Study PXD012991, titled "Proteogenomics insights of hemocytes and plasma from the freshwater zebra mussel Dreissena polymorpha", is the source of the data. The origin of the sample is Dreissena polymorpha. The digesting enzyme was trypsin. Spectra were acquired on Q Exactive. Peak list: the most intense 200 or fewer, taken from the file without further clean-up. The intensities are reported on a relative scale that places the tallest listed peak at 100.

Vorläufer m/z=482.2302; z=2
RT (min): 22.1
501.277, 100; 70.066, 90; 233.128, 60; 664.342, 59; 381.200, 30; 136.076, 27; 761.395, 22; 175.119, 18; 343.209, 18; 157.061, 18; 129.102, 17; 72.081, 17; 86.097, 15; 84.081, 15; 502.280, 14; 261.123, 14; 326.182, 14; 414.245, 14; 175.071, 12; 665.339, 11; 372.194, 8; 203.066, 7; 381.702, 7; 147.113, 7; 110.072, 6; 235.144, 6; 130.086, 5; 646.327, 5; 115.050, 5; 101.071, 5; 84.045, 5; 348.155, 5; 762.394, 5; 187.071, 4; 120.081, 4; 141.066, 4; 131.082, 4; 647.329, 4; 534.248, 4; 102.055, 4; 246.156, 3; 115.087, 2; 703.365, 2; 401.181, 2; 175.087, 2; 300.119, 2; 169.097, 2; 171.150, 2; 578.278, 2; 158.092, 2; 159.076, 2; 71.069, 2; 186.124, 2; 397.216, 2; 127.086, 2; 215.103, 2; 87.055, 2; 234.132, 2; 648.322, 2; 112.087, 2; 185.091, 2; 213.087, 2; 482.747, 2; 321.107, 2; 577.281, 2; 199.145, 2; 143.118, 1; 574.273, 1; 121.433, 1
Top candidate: SDPYSAPAR
Reliability: 99%
Elemental formula: C41H62N12O15; Calculated mass: 962.4458 Da; Matched intensity: 77%; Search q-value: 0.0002; Precursor neutral mass: 962.446 Da
Marked peaks:
m/z 501.277: y(5)
m/z 70.066: immonium P
m/z 233.128: internal PY-CO
m/z 664.342: y(6)
m/z 381.200: y(7)++
m/z 136.076: immonium Y
m/z 761.395: y(7)
m/z 175.119: y(1)
m/z 343.209: y(3)
m/z 502.280: y(5) isotope
m/z 261.123: internal PY
m/z 326.182: y(3)-NH3
m/z 414.245: y(4)
m/z 175.071: a(2)
m/z 665.339: y(6) isotope
m/z 372.194: y(7)-H2O++
m/z 203.066: b(2)
m/z 381.702: y(7)++ isotope
m/z 646.327: y(6)-H2O
m/z 348.155: internal PYS
m/z 762.394: y(7) isotope
m/z 141.066: internal SA-H2O
m/z 131.082: internal SA-CO
m/z 647.329: y(6)-H2O isotope
m/z 246.156: y(2)
m/z 300.119: b(3)
m/z 169.097: internal AP
m/z 158.092: y(1)-NH3
m/z 159.076: internal SA
m/z 71.069: immonium P isotope
m/z 397.216: y(4)-NH3
m/z 234.132: internal PY-CO isotope
m/z 112.087: immonium R-NH3
m/z 185.091: internal DP-CO
m/z 213.087: internal DP